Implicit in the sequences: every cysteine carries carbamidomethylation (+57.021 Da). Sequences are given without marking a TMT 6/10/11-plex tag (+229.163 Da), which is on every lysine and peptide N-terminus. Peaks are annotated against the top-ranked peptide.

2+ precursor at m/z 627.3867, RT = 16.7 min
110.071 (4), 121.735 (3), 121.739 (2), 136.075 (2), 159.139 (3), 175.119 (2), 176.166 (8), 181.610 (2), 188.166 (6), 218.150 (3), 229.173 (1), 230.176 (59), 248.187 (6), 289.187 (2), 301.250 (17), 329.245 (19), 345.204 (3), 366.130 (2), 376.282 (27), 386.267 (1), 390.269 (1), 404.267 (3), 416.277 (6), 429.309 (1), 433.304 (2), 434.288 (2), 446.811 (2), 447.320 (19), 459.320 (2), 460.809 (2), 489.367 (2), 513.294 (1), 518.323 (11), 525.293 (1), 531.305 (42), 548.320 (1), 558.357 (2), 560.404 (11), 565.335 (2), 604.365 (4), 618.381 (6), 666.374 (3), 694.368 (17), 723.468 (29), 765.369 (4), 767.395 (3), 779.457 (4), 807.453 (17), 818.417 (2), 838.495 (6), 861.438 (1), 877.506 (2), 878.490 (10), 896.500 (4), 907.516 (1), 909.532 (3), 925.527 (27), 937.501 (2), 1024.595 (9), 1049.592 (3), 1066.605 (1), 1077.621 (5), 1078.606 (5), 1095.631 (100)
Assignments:
| m/z | ion |
|---|---|
| 376.282 | y1 +K |
| 447.320 | y2 +A |
| 560.404 | y3 +L |
| 723.468 | y4 +Y |
| 838.495 | y5 +D |
| 925.527 | y6 +S |
| 329.245 | b1 +V |
| 416.277 | b2 +S |
| 531.305 | b3 +D |
| 694.368 | b4 +Y |
| 807.453 | b5 +L |
| 878.490 | b6 +A |
| 429.309 | y2-H2O |
| 907.516 | y6-H2O |
| 513.294 | b3-H2O |
| 301.250 | a1 |
| 666.374 | a4 |
| 779.457 | a5 |
| 618.381 | p-H2O++ |
| 136.075 | imm. Y |
Candidates, best first:
  VSDYLAK, 99%
Calculated mass: 1252.7433 Da; Explained intensity: 48%; Bonds covered: 6 of 6; Protein match: Aconitate hydratase A (acnA, P25516); Species: Escherichia coli; Measured neutral mass: 1252.759 Da; Cleavage: one end was not made by the enzyme

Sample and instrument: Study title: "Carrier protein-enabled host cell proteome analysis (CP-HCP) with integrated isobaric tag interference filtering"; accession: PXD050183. Derived from Escherichia coli. The study tests how a high-abundance recombinant protein (BSA) interferes with quantification of E. coli host cell proteins in TMT-multiplexed carrier-proteome experiments. It compares MS2 and MS3 (SPS with real-time search) acquisition methods and introduces an interference detection channel to flag co-isolation and co-fragmentation. Experimental condition: strain: DH5-alpha; material: cell lysate digest; medium: LB broth. Cleavage enzyme: trypsin. Fragmentation by HCD; spectra measured on Orbitrap Fusion.